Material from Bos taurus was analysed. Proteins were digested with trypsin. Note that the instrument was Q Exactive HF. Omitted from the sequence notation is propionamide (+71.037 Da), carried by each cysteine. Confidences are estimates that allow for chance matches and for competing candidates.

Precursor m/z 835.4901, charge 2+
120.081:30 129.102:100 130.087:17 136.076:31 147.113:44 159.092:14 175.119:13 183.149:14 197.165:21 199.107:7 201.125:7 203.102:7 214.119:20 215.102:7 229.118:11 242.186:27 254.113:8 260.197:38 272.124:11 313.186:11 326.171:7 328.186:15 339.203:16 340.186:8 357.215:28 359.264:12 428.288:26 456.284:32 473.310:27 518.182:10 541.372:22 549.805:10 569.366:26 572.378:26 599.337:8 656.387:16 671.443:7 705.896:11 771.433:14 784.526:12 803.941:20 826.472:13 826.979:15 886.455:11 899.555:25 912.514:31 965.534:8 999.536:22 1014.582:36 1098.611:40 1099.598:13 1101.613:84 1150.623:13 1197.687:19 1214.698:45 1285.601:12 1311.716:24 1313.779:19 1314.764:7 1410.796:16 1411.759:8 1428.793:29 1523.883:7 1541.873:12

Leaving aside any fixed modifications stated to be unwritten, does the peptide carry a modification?
Yes (deamidation on N7).

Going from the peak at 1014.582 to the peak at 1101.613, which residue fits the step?
The gap comes to 87.031. The residue that fits is serine (S), residue mass 87.032.

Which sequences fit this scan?
KLDVLSN(deam)DLVVNVLK
P(correct): 99%

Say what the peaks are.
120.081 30 none
129.102 100 y1-18
130.087 17 y1-17
136.076 31 none
147.113 44 y1
159.092 14 none
175.119 13 none
183.149 14 none
197.165 21 none
199.107 7 none
201.125 7 internal LS
203.102 7 none
214.119 20 internal VN
215.102 7 internal DV
229.118 11 internal LD
242.186 27 b2
254.113 8 none
260.197 38 y2
272.124 11 none
313.186 11 internal VVN
326.171 7 none
328.186 15 internal LDV
339.203 16 b3-18
340.186 8 b3-17
357.215 28 b3
359.264 12 y3
428.288 26 a4
456.284 32 b4
473.310 27 y4
518.182 10 none
541.372 22 a5
549.805 10 b10(2+)
569.366 26 b5
572.378 26 y5
599.337 8 b11(2+)
656.387 16 b6
671.443 7 y6
705.896 11 b13(2+)
771.433 14 b7
784.526 12 y7
803.941 20 none
826.472 13 precursor-18(2+)
826.979 15 precursor-17(2+)
886.455 11 b8
899.555 25 y8
912.514 31 none
965.534 8 none
999.536 22 b9
1014.582 36 y9
1098.611 40 b10
1099.598 13 none
1101.613 84 y10
1150.623 13 none
1197.687 19 b11
1214.698 45 y11
1285.601 12 none
1311.716 24 b12
1313.779 19 y12
1314.764 7 none
1410.796 16 b13
1411.759 8 y13-17
1428.793 29 y13
1523.883 7 b14
1541.873 12 y14

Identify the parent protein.
Fructose-1,6-bisphosphatase 1 (FBP1, Q3SZB7), residues 73 to 87 (shared; other genes: 1).

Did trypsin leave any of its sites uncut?
Uncut after K1; total 1.